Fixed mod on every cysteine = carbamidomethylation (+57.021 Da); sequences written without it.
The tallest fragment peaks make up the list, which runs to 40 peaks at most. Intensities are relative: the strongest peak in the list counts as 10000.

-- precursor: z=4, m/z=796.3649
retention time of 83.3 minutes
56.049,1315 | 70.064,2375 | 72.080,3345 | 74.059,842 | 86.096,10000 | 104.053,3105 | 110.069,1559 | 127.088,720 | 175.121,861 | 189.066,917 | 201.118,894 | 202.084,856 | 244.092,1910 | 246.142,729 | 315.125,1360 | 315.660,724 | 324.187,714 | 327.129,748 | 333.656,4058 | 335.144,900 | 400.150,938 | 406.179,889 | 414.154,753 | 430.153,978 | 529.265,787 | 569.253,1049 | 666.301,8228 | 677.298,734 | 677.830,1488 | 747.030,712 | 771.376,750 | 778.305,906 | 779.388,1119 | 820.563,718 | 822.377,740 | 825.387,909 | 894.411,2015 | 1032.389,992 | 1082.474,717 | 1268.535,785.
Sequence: QGETIELASNETVLDQGEDAGMDLPYACR
Reliability: highly likely
Mods: only the fixed ones
Molecular formula: C131H208N36O52S2
Calculated monoisotopic mass: 3181.4180 Da
Mass error: +3.9 ppm
Explained intensity: 75%
Organism: Haloferax mediterranei
Measured neutral mass: 3181.430 Da
Order not fixed by the main ion series: Q1-E3, T4-I5, E6-L7, A8-E18, D19-A20, G21-M22
Explained peaks:
immonium P	70.064
immonium V	72.080
immonium T	74.059
immonium L/I	86.096
immonium M	104.053
y_1	175.121
int. SN	202.084
int. NE	244.092
b_3	315.125
y_5^2	333.656
y_2	335.144
y_3	406.179
int. DQGE	430.153
b_5	529.265
y_4	569.253
y_5	666.301
b_7	771.376
y_6	779.388
b_8-17	825.387
y_7	894.411
y_9	1082.474
y_11	1268.535

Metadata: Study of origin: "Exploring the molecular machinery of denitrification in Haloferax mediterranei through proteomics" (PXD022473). Species: Haloferax mediterranei ATCC 33500. The sample: strain: R-4 (ATCC 33500); material: membrane fraction (detergent micelles); genotype: wild type; treatment: anaerobic with 50 mM nitrate (denitrifying); time: 6 days anaerobic incubation; medium: 20% salt water with 0.5% yeast extract; extract: Triton X-100 solubilised membrane proteins; method: reversed-phase peptide LC, positive ESI QTOF, Auto MS/MS. The proteins had been digested by trypsin. MS/MS fragmentation: CID.